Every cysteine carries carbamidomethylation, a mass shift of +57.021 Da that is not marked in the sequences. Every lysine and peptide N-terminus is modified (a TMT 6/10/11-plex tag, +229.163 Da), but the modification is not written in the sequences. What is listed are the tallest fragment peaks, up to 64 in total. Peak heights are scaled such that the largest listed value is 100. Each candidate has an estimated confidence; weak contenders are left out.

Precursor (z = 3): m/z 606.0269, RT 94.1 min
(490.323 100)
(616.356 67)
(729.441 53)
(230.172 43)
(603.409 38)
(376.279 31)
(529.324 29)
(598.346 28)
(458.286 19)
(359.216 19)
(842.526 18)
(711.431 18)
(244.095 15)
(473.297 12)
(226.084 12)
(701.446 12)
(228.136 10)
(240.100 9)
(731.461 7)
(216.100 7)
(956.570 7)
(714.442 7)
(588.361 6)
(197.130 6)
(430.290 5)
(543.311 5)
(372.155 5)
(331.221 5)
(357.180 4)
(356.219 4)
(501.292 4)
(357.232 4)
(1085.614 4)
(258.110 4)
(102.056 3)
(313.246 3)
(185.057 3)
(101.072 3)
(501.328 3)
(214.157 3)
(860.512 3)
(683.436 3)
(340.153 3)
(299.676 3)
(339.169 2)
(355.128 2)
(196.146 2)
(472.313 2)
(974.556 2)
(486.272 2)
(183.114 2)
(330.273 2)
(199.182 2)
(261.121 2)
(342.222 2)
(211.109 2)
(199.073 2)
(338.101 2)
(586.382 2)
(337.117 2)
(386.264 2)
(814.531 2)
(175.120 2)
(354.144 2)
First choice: EVASLLNEQINK
Confidence: 0.99
Competing matches: none in contention
PTMs: only the fixed ones
Monoisotopic mass: 1815.0508 Da
Intensity explained: 90%
Bond coverage: 11 of 11
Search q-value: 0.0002
Protein match: Ferritin (Dhaf_2260, B8FST0)
Position in protein: 5-16
Measured neutral mass: 1815.059 Da
Identified fragments:
(490.323 100) "y2"
(616.356 67) "b4"
(729.441 53) "b5"
(230.172 43) "cleaved tag"
(603.409 38) "y3"
(376.279 31) "y1"
(529.324 29) "b3"
(598.346 28) "b4-H2O"
(458.286 19) "b2"
(359.216 19) "b1"
(842.526 18) "b6"
(711.431 18) "b5-H2O"
(244.095 15) "internal NE"
(473.297 12) "y2-NH3"
(226.084 12) "internal NE-H2O"
(701.446 12) "a5"
(228.136 10) "internal LN"
(240.100 9) "internal EQ-H2O"
(731.461 7) "y4"
(216.100 7) "internal NE-CO"
(956.570 7) "b7"
(714.442 7) "y4-NH3"
(588.361 6) "a4"
(197.130 6) "?"
(430.290 5) "a2"
(543.311 5) "?"
(372.155 5) "internal NEQ"
(331.221 5) "a1"
(357.180 4) "internal LNE"
(356.219 4) "?"
(501.292 4) "?"
(357.232 4) "?"
(1085.614 4) "b8"
(258.110 4) "internal EQ"
(102.056 3) "E immonium"
(313.246 3) "?"
(185.057 3) "?"
(101.072 3) "Q immonium"
(501.328 3) "a3"
(214.157 3) "?"
(860.512 3) "y5"
(683.436 3) "?"
(340.153 3) "?"
(299.676 3) "?"
(339.169 2) "internal LNE-H2O"
(355.128 2) "?"
(196.146 2) "?"
(472.313 2) "y2-H2O"
(974.556 2) "y6"
(486.272 2) "?"
(183.114 2) "?"
(330.273 2) "?"
(199.182 2) "?"
(261.121 2) "?"
(342.222 2) "?"
(211.109 2) "?"
(199.073 2) "?"
(338.101 2) "?"
(586.382 2) "y3-NH3"
(337.117 2) "?"
(386.264 2) "?"
(814.531 2) "a6"
(175.120 2) "?"
(354.144 2) "internal NEQ-H2O"

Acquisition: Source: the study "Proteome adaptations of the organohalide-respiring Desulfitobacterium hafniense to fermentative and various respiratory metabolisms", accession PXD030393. Source organism: Desulfitobacterium hafniense DCB-2. Recorded for this sample: strain: DCB-2; material: cells; extract: OFF-Gel peptide fraction; fraction: 02. Digestion of the proteins employed trypsin. Instrument and fragmentation method: Orbitrap Fusion Lumos, HCD.